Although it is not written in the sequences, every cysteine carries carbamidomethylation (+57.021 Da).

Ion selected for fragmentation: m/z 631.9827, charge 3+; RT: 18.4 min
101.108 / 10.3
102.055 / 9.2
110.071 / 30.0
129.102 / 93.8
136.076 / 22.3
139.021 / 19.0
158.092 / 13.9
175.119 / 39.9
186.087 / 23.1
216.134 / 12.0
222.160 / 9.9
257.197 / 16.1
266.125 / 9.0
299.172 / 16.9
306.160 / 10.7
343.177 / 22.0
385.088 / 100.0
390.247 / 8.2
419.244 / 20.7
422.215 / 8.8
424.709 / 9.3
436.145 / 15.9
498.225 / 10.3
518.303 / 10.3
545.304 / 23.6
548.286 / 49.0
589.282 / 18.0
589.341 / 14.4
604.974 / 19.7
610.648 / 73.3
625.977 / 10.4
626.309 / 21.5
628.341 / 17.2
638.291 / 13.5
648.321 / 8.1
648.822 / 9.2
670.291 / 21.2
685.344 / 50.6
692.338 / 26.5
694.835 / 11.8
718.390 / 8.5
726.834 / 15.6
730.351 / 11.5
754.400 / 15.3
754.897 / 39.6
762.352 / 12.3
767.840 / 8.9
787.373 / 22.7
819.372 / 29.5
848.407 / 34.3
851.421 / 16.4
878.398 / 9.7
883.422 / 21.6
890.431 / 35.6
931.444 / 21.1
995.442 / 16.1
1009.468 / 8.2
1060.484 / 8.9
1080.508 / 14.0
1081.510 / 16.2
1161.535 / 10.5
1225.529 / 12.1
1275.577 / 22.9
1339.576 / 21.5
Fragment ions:
175.119 → y1
306.160 → y2
419.244 → y3
548.286 → y4
685.344 → y5
343.177 → y5²⁺
848.407 → y6
424.709 → y6²⁺
995.442 → y7
498.225 → y7²⁺
1225.529 → y9
1339.576 → y10
670.291 → y10²⁺
726.834 → y11²⁺
762.352 → y12²⁺
819.372 → y13²⁺
883.422 → y14²⁺
589.282 → y14³⁺
257.197 → b2
129.102 → b2²⁺
158.092 → y1-NH3
931.444 → y7-CH4SO
1060.484 → y8-CH4SO
1161.535 → y9-CH4SO
1275.577 → y10-CH4SO
638.291 → y10-CH4SO²⁺
694.835 → y11-CH4SO²⁺
730.351 → y12-CH4SO²⁺
787.373 → y13-CH4SO²⁺
851.421 → y14-CH4SO²⁺
101.108 → a1
610.648 → prec-CH4SO³⁺
625.977 → prec-H2O³⁺
626.309 → prec-NH3³⁺
186.087 → int. NA
299.172 → int. NAI
102.055 → imm E
110.071 → imm H
136.076 → imm Y
Putative IDs:
1. KKNAINTEM[+15.9949]YHEIMR: secure, 99%
Chemical formula: C80H132N24O25S2; Calculated monoisotopic mass: 1892.9237 Da; Precursor mass error: +1.4 ppm; Share of listed intensity explained: 66%; Neutral mass: 1892.926 Da; Order not fixed by the main ion series: T7-E8

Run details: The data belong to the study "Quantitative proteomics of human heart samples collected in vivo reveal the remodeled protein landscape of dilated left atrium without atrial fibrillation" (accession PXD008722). The sample was taken from Homo sapiens. Recorded for this sample: material: right atrium biopsy; clinical group: mitral valve regurgitation; fraction: 7. Enzyme used for proteolysis: trypsin. Setup: Q Exactive, HCD.